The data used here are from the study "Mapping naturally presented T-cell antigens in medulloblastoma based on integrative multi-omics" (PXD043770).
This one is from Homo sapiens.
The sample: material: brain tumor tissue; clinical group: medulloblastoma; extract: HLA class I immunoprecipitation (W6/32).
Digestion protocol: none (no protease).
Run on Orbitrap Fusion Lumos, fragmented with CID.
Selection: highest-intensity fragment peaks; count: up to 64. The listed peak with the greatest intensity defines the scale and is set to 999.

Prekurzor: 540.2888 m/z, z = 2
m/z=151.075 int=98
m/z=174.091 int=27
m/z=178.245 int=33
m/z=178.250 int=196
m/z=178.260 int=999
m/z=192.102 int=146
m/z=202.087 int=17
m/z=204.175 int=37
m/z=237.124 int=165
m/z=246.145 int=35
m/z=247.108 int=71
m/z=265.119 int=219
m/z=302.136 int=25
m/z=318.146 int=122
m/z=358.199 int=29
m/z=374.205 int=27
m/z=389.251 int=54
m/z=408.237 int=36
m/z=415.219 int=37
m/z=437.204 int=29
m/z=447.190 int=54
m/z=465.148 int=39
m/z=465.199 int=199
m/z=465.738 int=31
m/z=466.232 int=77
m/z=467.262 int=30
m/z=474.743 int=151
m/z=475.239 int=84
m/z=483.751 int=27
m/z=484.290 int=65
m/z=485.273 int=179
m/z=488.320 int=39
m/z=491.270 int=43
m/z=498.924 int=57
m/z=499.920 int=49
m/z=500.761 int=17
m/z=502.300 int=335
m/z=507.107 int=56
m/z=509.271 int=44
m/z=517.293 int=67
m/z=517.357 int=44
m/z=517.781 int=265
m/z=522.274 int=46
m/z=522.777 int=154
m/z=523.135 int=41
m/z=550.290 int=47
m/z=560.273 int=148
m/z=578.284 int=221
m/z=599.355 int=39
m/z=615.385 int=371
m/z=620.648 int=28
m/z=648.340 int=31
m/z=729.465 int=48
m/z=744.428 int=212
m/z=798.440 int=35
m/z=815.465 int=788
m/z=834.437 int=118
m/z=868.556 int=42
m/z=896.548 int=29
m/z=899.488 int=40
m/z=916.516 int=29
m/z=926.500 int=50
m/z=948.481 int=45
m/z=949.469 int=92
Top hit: YTAEIKQNL
Estimated probability: 0.99
Alternative assignments: none close
Chemical formula: C48H78N12O16
Explained intensity: 56%
Cleavages seen: 8 of 8
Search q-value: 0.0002
Taxon: Homo sapiens
Precursor neutral mass: 1078.563 Da
Order not fixed by the main ion series: none
Peak identities: 237.124 a2 | 246.145 y2 | 247.108 b2-18 | 265.119 b2 | 302.136 int(TAE) | 318.146 b3-18 | 374.205 y3 | 408.237 y7(2+) | 415.219 int(TAEI) | 437.204 a4 | 447.190 b4-18 | 465.199 b4 | 465.738 b8-18(2+) | 466.232 b8-17(2+) | 474.743 b8(2+) | 484.290 y4-18 | 485.273 y4-17 | 502.300 y4 | 550.290 a5 | 560.273 b5-18 | 578.284 b5 | 615.385 y5 | 744.428 y6 | 798.440 y7-17 | 815.465 y7 | 834.437 b7 | 899.488 y8-17 | 916.516 y8 | 948.481 b8